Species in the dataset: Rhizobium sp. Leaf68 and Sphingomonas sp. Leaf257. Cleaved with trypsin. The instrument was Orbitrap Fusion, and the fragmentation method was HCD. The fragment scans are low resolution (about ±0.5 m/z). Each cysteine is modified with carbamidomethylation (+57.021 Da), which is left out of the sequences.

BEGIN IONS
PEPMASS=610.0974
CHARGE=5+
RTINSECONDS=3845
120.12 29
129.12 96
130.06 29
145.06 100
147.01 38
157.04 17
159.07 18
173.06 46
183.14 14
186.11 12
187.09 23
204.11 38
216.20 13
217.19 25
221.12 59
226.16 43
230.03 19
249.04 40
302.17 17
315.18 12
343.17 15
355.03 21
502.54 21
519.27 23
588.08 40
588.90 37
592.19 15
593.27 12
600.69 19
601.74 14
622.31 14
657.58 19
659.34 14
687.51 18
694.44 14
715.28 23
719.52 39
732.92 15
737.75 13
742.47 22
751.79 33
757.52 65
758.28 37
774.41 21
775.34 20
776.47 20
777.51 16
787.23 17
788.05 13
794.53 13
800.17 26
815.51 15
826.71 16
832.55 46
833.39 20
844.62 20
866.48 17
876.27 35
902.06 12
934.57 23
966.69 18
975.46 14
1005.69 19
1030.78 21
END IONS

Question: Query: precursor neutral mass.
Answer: Neutral mass = 5 × (m/z − 1.00728) = 3045.451 Da.

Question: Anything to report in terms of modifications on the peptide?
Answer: None.

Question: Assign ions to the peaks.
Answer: y1 at 147.01, y2 at 204.11, y4 at 519.27, y6 at 719.52, y7 at 866.48, y12 2+ at 715.28, y14 2+ at 787.23, y15 2+ at 844.62, y16 2+ at 902.06, y17 2+ at 966.69, y18 2+ at 1030.78, y22 3+ at 832.55, y23 3+ at 876.27, b2 at 173.06, y1-H2O at 129.12, y2-H2O at 186.11, y2-NH3 at 187.09, y3-H2O at 315.18, a2 at 145.06, y20 3+ or b14-NH3 2+ at 757.52, Imm-F at 120.12, Imm-W at 159.07

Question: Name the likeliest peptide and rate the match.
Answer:
- TATFMPKPIKEDNGSGMHTHFSIWEGK: almost certain

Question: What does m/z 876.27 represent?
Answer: m/z 876.27 represents y23 3+, namely the last 23 residues (MPKPIKEDNGSGMHTHFSIWEGK), charge 3+.